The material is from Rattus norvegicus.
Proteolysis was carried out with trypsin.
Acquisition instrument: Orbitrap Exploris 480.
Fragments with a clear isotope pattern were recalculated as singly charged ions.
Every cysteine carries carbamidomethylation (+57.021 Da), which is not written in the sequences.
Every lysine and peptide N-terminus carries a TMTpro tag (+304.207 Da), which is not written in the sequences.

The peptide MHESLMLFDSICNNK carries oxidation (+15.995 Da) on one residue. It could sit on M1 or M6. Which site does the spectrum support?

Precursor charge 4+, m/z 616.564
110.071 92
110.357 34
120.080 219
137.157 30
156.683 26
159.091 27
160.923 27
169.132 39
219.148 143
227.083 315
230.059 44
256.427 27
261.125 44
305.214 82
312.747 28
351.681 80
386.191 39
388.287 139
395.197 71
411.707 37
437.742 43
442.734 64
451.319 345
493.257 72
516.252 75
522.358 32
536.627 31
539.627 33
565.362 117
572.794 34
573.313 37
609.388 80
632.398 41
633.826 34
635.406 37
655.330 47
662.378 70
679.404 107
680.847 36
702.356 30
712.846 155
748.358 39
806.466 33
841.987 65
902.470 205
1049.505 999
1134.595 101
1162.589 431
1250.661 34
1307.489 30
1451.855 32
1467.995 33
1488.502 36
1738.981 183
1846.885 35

ion(s): b3^2 at 351.681, b4^2 at 395.197 and b5 at 902.470 | fits: M6 | does not fit: M1. The site turns out to be M6: MHESLM[+15.9949]LFDSICNNK.

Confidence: 0.99
Peak identities:
* 110.071 = H immonium
* 120.080 = F immonium
* 261.125 = internal LM[+15.9949]
* 305.214 = tag ion
* 351.681 = b3^2
* 386.191 = b4-H2O^2
* 395.197 = b4^2
* 411.707 = y4-NH3^2
* 442.734 = b5-H2O^2
* 451.319 = y1
* 516.252 = b6-H2O^2
* 565.362 = y2
* 572.794 = b7-H2O^2
* 573.313 = b2
* 655.330 = b8^2
* 662.378 = y3-NH3
* 679.404 = y3
* 702.356 = b3
* 712.846 = b9^2
* 902.470 = b5
* 1049.505 = b6
* 1134.595 = a7
* 1162.589 = b7